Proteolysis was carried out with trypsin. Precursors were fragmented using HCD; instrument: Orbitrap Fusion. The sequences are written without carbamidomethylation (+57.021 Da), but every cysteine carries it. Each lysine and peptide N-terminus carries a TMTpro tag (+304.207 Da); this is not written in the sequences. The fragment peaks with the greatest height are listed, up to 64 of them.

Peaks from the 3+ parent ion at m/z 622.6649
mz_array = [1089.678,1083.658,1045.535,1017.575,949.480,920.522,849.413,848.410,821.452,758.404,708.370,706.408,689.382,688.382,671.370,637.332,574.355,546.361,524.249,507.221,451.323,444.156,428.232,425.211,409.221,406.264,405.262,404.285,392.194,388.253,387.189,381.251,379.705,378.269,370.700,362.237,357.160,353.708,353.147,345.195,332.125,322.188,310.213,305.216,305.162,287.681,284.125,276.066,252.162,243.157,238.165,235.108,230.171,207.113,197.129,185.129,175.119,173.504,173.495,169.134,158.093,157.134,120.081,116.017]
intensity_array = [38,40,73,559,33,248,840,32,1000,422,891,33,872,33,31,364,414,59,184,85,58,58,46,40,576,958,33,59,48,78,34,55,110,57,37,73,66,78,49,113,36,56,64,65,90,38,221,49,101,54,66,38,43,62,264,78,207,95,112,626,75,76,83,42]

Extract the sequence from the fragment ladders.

The precursor appears at m/z 622.6649 with charge 3+; its neutral mass is 1864.973 Da.

Take water plus a proton (19.018) as the start and read the y series from the C-terminus:
y1 175.119: +156.101 = R
y2 322.188: +147.069 = F
y3 409.221: +87.033 = S
y4 524.249: +115.028 = D
y5 637.332: +113.083 = L/I
y6 708.370: +71.038 = A
y7 821.452: +113.082 = L/I
y8 920.522: +99.070 = V
y9 1017.575: +97.053 = P
End of the y ladder to MH+: 848.41 = a gap of unknown composition

The b series is read from the N-terminus and starts from a proton (1.007):
b1 406.264: +405.257 = T with the terminal +304.21
b3 574.355: +168.091 = possibly A + P (order not shown)
b4 689.382: +115.027 = D
b5 849.413: +160.031 = C(+57.02)
b7 1045.535: +196.122 = possibly P + V (order not shown)

Result: T[gap 168.091]DCPVLALDSFR, incomplete where a mass is shown. Leu and Ile weigh the same, so both are written L.

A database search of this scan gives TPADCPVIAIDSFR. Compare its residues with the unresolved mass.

168.091: PA, 168.090 by calculation
Total: 1864.968 Da calculated, 1864.973 Da from the precursor.

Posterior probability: 99%
Ions assigned: 821.45 = y7, 406.26 = b1, 708.37 = y6, 689.38 = b4, 849.41 = b5, 169.13 = internal-PV-CO, 409.22 = y3, 1017.58 = y9, 574.36 = b3, 637.33 = y5, 197.13 = internal-PV, 920.52 = y8, 284.13 = internal-PAD, 175.12 = y1, 524.25 = y4, 305.16 = y2-NH3, 507.22 = y4-NH3, 120.08 = imm(F), 185.13 = internal-IA, 157.13 = internal-IA-CO, 158.09 = y1-NH3, 1045.54 = b7, 357.16 = internal-CPV, 305.22 = cleaved tag, 310.21 = internal-PVI, 207.11 = internal-SF-CO, 546.36 = a3, 444.16 = internal-PADC, 378.27 = a1, 322.19 = y2, 381.25 = internal-PVIA, 276.07 = internal-DC, 392.19 = y3-NH3, 235.11 = internal-SF, 387.19 = internal-AIDS, 671.37 = b4-H2O